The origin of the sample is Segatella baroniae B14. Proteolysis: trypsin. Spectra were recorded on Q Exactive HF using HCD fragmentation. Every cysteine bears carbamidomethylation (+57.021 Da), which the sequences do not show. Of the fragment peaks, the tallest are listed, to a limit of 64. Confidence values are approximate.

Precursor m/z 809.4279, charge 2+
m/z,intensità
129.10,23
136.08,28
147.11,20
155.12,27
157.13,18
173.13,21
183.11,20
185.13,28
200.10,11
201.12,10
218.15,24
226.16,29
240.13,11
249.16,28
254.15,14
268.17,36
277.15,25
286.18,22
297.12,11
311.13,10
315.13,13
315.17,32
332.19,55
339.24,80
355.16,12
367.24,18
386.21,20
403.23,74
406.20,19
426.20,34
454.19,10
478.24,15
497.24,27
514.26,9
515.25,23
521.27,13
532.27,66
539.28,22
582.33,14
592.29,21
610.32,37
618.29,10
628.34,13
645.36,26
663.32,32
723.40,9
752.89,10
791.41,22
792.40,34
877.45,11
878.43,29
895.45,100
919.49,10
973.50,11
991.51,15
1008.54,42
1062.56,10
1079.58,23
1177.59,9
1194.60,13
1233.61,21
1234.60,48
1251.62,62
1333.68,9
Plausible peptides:
1. IAT[Dehydrated]VGDAISYIEANAK - tentative
Interpreted peaks: y1-H2O 129.10, immonium Y 136.08, y1 147.11, internal-T[Dehydrated]V-CO 155.12, a2 157.13, internal-T[Dehydrated]V 183.11, b2 185.13, y2-NH3 201.12, y2 218.15, internal-T[Dehydrated]VG 240.13, internal-YI-CO 249.16, internal-AT[Dehydrated]V 254.15, b3 268.17, internal-YI 277.15, internal-EAN-H2O 297.12, internal-EAN 315.13, y3-NH3 315.17, y3 332.19, a4 339.24, internal-T[Dehydrated]VGD 355.16, b4 367.24, y4 403.23, internal-YIE 406.20, y5-H2O 514.26, y5-NH3 515.25, b6-H2O 521.27, y5 532.27, b6 539.28, a7 582.33, b7 610.32, y6-NH3 628.34, y6 645.36, b8 723.40, y15²⁺ 752.89, y8-H2O 877.45, y8-NH3 878.43, y8 895.45, b10 973.50, y9-NH3 991.51, y9 1008.54, y10-NH3 1062.56, y10 1079.58, y11 1194.60, y12-H2O 1233.61, y12-NH3 1234.60, y12 1251.62, y13-NH3 1333.68